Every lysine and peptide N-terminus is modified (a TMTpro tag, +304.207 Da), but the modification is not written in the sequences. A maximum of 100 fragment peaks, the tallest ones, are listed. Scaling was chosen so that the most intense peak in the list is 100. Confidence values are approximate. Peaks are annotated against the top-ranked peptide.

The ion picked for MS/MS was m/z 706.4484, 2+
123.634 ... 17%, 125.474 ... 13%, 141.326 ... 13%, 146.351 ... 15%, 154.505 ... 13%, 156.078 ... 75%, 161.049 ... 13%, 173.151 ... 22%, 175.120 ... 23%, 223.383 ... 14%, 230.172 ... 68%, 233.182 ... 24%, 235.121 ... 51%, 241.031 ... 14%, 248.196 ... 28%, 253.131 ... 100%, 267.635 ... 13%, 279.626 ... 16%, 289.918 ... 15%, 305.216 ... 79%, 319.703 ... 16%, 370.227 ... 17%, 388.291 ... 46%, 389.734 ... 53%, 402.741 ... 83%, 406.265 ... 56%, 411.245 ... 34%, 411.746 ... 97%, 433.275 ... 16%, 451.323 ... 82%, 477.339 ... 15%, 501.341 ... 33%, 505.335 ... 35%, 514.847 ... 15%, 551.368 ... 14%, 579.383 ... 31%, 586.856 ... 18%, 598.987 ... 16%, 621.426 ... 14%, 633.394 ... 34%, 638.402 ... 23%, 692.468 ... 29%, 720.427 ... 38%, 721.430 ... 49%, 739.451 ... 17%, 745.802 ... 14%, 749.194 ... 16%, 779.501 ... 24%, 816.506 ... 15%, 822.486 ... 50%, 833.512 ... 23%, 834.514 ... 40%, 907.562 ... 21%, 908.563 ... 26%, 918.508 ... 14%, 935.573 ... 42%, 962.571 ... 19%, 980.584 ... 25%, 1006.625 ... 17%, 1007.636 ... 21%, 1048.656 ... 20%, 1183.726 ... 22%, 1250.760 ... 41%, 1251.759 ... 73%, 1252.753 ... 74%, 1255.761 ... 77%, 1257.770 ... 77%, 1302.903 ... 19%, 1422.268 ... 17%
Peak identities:
m/z 451.323: y1 +K
m/z 579.383: y2 +Q
m/z 692.468: y3 +L
m/z 779.501: y4 +S
m/z 907.562: y5 +Q
m/z 1006.625: y6 +V
m/z 406.265: b1 +T
m/z 505.335: b2 +V
m/z 633.394: b3 +Q
m/z 720.427: b4 +S
m/z 833.512: b5 +L
m/z 477.339: a2
m/z 305.216: cleaved tag
m/z 1007.636: y6 isotope
Leading candidate: TVQSLQK 99%
Modifications: only the fixed ones
Chemical formula: C50[13C]14H112N12[15N]4O18
Calculated monoisotopic mass: 1410.8692 Da
Explained intensity: 22%
Backbone bonds with an ion: 6 of 6
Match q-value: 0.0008
Protein: Rho GTPase-activating protein 25 (Arhgap25, Q8BYW1)
Position in protein: 557-563
Protein's organism: Mus musculus

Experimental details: The analysed material came from Mus musculus. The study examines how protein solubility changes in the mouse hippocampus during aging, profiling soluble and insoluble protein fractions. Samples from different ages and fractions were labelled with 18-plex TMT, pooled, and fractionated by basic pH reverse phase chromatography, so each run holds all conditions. Experimental condition: run type: fraction series; material: hippocampus; fraction: 6. The digest was prepared with trypsin. Peptides were fragmented with HCD and the spectra were recorded on Orbitrap Exploris 480.